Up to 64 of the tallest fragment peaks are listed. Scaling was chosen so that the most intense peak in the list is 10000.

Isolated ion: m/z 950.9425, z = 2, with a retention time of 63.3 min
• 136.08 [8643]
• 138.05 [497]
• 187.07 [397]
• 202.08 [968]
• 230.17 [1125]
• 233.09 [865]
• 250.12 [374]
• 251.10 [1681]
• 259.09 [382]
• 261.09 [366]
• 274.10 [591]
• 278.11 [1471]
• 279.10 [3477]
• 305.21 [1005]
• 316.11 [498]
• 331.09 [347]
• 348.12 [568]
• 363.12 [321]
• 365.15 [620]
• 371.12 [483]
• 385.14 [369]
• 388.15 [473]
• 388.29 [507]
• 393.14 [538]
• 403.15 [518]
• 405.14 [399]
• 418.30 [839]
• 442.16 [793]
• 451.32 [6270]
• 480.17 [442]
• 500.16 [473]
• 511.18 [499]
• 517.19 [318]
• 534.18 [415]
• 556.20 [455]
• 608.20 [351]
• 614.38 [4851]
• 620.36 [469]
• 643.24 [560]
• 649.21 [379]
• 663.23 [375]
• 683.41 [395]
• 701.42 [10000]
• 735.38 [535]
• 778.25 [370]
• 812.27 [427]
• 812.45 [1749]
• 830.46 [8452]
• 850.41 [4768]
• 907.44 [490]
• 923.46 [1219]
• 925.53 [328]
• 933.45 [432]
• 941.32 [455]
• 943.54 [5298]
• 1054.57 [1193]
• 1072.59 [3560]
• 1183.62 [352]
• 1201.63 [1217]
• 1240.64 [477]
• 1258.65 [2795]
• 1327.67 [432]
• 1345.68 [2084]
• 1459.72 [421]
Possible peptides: {"YDYNSGEELESYK(tmtpro)": "99%"}
Mods: a TMTpro tag on K13
Mass error: +0.3 ppm
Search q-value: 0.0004
Source protein: Serine-threonine kinase receptor-associated protein (Strap, Q5XIG8)
What each peak is:
y1: 451.32
y2: 614.38
y3: 701.42
y4: 830.46
y5: 943.54
y6: 1072.59
y7: 1201.63
y8: 1258.65
y9: 1345.68
y10: 1459.72
b2: 279.10
b3: 442.16
b4: 556.20
b5: 643.24
y3-H2O: 683.41
y4-H2O: 812.45
y5-H2O: 925.53
y6-H2O: 1054.57
y7-H2O: 1183.62
y8-H2O: 1240.64
y9-H2O: 1327.67
b2-H2O: 261.09
b7-NH3: 812.27
b8-NH3: 941.32
a2: 251.10
internal GE: 187.07
internal NS: 202.08
internal YN-CO: 250.12
internal EE: 259.09
internal SGE: 274.10
internal YN: 278.11
internal GEE: 316.11
internal YNS: 365.15
internal NSGE: 388.15
internal DYN: 393.14
internal SGEE: 403.15
internal DYNS: 480.17
Y immonium: 136.08
cleaved tag: 305.21

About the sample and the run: Taxonomy: Rattus norvegicus. Conditions of this sample: material: hippocampus; time: young adult (8 weeks old at start); tmt mix: ethanol gavage and water gavage rats; fraction: 3. The digestion used trypsin. Acquired on Q Exactive HF.